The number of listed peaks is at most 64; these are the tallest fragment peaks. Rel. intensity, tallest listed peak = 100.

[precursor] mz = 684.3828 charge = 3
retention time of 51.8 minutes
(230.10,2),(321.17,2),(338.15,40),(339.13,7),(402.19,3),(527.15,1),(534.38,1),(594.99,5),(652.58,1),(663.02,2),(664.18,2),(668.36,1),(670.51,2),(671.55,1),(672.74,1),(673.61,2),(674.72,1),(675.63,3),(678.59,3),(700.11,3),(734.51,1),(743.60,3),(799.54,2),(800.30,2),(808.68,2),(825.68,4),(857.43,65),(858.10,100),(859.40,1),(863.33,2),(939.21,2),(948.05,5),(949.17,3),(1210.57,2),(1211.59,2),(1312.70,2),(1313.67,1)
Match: [+229.1629]-GDSPASSK[+229.1629]PISIN[+0.9840]YR, 99%
Modifications: a TMT 6/10/11-plex tag on the N-terminus, a TMT 6/10/11-plex tag on K8 and deamidation on N13; Elemental formula: C84[13C]8H149N21[15N]2O29; Monoisotopic mass: 2050.1101 Da; Precursor error: +8.0 ppm; Matched intensity: 47%; Bond coverage: 7 of 14; Source protein: Fibronectin (FN1, P02751); Organism: Homo sapiens; Residues the ladder does not order: G1-D2, S3-K8, P9-I10
Assignments: 321.17 y2-NH3, 338.15 y2, 402.19 b2, 594.99 b8 2+, 678.59 parent-H2O 3+, 700.11 b10 2+, 743.60 b11 2+, 800.30 b12 2+, 825.68 y13 2+, 857.43 b13 2+, 939.21 b14 2+

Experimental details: This one is from Homo sapiens. Recorded for this sample: material: formalin-fixed paraffin-embedded tumour tissue; clinical group: soft tissue sarcoma; mixed: 10 sarcoma patient samples plus pooled reference; fraction: high-pH fraction 04. The digestion used trypsin. The instrument in this experiment was Orbitrap Fusion Lumos; ions were fragmented by CID. Expect fragment mass errors of up to 0.5 m/z.